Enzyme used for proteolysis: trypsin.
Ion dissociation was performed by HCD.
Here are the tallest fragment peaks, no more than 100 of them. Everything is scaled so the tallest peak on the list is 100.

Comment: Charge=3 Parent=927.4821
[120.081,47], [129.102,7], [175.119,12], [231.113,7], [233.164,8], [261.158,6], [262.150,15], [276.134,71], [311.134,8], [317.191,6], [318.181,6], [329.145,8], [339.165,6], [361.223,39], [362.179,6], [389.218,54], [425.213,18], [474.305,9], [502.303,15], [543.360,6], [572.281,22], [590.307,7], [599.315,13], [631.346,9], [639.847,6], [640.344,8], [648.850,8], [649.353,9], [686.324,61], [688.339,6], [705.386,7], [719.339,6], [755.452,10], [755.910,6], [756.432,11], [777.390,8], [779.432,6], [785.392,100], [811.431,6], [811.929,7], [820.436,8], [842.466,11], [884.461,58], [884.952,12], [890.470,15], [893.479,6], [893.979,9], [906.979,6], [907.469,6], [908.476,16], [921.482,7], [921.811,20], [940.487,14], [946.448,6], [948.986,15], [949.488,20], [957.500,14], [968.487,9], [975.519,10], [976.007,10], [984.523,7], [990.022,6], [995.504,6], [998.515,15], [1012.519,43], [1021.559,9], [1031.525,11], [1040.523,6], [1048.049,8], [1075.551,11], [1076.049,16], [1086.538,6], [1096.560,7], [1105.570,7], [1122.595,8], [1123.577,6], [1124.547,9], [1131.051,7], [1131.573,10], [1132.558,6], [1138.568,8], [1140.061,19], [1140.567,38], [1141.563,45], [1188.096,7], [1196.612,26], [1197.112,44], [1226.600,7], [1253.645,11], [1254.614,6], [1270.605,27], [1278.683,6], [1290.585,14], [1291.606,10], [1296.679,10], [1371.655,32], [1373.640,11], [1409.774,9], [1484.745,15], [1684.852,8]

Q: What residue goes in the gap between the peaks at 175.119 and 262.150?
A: Spacing 87.031 -> serine (S), residue mass 87.032.

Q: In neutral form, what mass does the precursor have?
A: The calculation (m/z − 1.00728) × 3 returns 2779.424 Da.

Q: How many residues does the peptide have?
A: Length: 24 residues.

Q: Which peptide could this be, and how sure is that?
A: AGFIIEAEHKTVLTEEQVVNFYSR
Certainty: confident, 99%

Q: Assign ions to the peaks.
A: immonium F = 120.081, y1 = 175.119, internal FI-CO = 233.164, internal FI = 261.158, y2 = 262.150, b3 = 276.134, internal GFI = 318.181, a4 = 361.223, b4 = 389.218, y3 = 425.213, a5 = 474.305, b5 = 502.303, y4 = 572.281, b11-H2O++ = 590.307, b11++ = 599.315, b6 = 631.346, b12-H2O++ = 639.847, b12-NH3++ = 640.344, b12++ = 648.850, b12++ isotope = 649.353, y5 = 686.324, b13++ = 705.386, b14++ = 755.910, y6 = 785.392, b15-H2O++ = 811.431, b15-NH3++ = 811.929, b15++ = 820.436, y7 = 884.461, b16++ = 884.952, y15++ = 906.979, p-H2O+++ = 921.482, p-NH3+++ = 921.811, a9 = 940.487, b17++ = 948.986, b17++ isotope = 949.488, b9 = 968.487, y8-NH3 = 995.504, b18++ = 998.515, y8 = 1012.519, y17-NH3++ = 1031.525, b19++ = 1048.049, y18++ = 1075.551, y18++ isotope = 1076.049, y9-NH3 = 1124.547, y19-H2O++ = 1131.051, y19++ = 1140.061, y19++ isotope = 1140.567, y9 = 1141.563, y20-NH3++ = 1188.096, y20++ = 1196.612, y20++ isotope = 1197.112, y10 = 1270.605, b12-H2O = 1278.683, b12 = 1296.679, y11 = 1371.655, b13 = 1409.774, y12 = 1484.745, y14 = 1684.852

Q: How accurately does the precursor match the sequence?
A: The expected m/z is 927.4800, making the error +2.3 ppm.

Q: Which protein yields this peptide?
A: Thioredoxin domain-containing protein 3 (NME8, Q8N427), residues 180 to 203.

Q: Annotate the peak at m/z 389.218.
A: The identity of the m/z 389.218 peak is b4: the first 4 residues (AGFI), charge 1+.